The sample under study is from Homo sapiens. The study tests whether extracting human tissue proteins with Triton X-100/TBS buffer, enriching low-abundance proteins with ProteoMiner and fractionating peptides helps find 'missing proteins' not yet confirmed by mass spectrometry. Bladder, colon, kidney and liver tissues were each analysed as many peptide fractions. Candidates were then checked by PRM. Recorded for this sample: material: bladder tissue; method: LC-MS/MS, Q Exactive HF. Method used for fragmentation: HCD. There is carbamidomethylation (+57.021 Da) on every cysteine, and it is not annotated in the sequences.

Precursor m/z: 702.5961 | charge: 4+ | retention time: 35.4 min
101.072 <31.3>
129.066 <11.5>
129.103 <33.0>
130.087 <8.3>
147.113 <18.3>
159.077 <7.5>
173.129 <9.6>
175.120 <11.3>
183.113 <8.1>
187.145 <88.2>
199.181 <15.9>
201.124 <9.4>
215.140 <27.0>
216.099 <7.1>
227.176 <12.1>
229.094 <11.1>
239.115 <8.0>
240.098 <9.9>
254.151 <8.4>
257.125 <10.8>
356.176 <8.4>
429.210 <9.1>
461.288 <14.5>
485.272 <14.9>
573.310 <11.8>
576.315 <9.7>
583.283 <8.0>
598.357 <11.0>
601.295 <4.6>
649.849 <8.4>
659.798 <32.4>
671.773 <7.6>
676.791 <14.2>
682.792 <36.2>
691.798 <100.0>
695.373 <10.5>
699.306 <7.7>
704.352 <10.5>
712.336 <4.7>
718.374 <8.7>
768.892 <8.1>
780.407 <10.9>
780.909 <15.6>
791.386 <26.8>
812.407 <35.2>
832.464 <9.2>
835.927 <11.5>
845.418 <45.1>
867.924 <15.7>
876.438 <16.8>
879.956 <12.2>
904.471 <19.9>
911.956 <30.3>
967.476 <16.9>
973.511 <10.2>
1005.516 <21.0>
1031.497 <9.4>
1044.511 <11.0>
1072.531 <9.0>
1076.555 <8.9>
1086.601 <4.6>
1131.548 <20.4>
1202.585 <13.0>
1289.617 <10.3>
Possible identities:
1. TINNGTQQQAQSM[Oxidation]TTTIKPGDDWKK, 0.99
Modified residues: oxidation on M13 | Elemental formula: C117H191N35O43S | Mass error: -0.1 ppm | Intensity explained: 44% | Bonds covered: 13 of 24 | Protein: Probable ATP-dependent RNA helicase DDX6 (DDX6, P26196) | Position in protein: 50-74 | Protein's organism: Homo sapiens | Order not fixed by the main ion series: T1-I2, N3-T6, P19-D21, W23-K24
Fragment matches: [(147.113, "y(1) +K"), (461.288, "y(3) +WK"), (576.315, "y(4) +D"), (845.418, "y(7) +PGD"), (973.511, "y(8) +K"), (1086.601, "y(9) +I"), (695.373, "y(12)++ +TTT"), (768.892, "y(13)++ +M[Oxidation]"), (812.407, "y(14)++ +S"), (876.438, "y(15)++ +Q"), (911.956, "y(16)++ +A"), (215.140, "b(2) +TI"), (601.295, "b(6)"), (129.103, "y(1)-H2O"), (130.087, "y(1)-NH3"), (780.407, "y(14)-CH4SO++"), (867.924, "y(15)-NH3++"), (879.956, "y(16)-CH4SO++"), (1031.497, "y(18)-NH3++"), (583.283, "b(6)-H2O"), (187.145, "a(2)"), (699.306, "int PGDDWK"), (101.072, "imm. Q"), (780.909, "y(14)-CH4SO++ iso1")]